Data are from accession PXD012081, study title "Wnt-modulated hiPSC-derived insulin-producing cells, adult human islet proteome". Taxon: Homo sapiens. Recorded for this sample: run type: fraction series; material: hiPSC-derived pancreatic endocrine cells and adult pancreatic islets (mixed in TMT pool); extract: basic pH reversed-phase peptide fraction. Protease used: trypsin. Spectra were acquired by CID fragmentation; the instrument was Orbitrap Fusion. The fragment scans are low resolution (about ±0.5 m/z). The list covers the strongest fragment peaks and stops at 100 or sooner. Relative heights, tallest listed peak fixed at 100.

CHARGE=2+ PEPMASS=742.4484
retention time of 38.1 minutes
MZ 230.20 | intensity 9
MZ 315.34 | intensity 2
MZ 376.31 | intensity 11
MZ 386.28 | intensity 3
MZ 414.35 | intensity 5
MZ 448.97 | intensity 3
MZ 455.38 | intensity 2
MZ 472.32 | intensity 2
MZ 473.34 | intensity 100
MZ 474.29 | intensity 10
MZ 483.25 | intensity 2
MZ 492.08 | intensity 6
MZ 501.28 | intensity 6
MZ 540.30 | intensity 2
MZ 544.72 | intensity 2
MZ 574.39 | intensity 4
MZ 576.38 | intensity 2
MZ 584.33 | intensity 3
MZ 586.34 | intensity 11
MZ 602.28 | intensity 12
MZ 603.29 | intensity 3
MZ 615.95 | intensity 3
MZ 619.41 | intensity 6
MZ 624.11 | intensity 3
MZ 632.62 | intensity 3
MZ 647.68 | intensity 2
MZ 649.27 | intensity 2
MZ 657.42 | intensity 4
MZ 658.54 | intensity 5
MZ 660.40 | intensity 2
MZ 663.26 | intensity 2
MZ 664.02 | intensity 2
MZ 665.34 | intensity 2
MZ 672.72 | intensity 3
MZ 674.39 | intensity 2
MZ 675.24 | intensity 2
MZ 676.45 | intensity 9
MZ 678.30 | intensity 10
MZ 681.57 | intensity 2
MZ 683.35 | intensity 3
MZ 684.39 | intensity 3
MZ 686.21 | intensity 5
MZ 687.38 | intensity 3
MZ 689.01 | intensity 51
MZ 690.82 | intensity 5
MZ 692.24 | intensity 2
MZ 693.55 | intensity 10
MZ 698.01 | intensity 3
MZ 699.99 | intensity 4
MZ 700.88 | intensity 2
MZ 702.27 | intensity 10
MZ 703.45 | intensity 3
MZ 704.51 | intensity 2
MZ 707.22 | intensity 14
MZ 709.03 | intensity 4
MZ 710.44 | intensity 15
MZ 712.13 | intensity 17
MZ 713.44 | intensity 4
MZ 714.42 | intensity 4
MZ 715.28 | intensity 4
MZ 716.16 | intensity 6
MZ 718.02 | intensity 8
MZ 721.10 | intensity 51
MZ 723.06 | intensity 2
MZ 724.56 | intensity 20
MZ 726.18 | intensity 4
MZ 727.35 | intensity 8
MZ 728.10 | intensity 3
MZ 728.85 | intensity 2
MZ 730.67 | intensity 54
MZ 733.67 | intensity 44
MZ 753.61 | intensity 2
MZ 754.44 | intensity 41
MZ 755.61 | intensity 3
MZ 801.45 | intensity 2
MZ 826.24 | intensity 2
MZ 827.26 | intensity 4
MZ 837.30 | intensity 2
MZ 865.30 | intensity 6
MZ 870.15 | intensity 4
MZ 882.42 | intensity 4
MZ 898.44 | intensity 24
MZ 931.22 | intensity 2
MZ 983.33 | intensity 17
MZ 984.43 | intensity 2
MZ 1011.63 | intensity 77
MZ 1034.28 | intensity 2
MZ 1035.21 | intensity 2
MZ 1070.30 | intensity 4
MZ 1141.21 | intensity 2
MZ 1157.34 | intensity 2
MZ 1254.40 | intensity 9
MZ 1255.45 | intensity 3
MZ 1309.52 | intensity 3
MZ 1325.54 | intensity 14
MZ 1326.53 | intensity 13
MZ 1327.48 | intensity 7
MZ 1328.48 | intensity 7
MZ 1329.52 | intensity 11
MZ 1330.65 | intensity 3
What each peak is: 376.31 (y1) | 386.28 (a2) | 414.35 (b2) | 473.34 (y2 or a3) | 483.25 (b3-H2O) | 501.28 (b3) | 574.39 (a4) | 584.33 (b4-H2O) | 586.34 (y3) | 602.28 (b4) | 603.29 (b4 iso1) | 657.42 (y4) | 702.27 (a5) | 713.44 (b5-NH3) | 733.67 (parent-H2O(2+)) | 754.44 (y5) | 755.61 (y5 iso1) | 827.26 (b6) | 882.42 (y6) | 898.44 (b7) | 983.33 (y7) | 984.43 (y7 iso1) | 1011.63 (b8)
Peptide: (tmt)-PSSTQPALPK(tmt), probability 99%
Modifications: a TMT 6/10/11-plex tag on the N-terminus and a TMT 6/10/11-plex tag on K10
Mass error: +0.7 ppm
Bond coverage: 8 of 9
Source protein: NADH dehydrogenase [ubiquinone] iron-sulfur protein 7, mitochondrial (NDUFS7, O75251)
Protein positions: 39-48
Cleavage: one end was not made by the enzyme
Residues the ladder does not order: P1-S2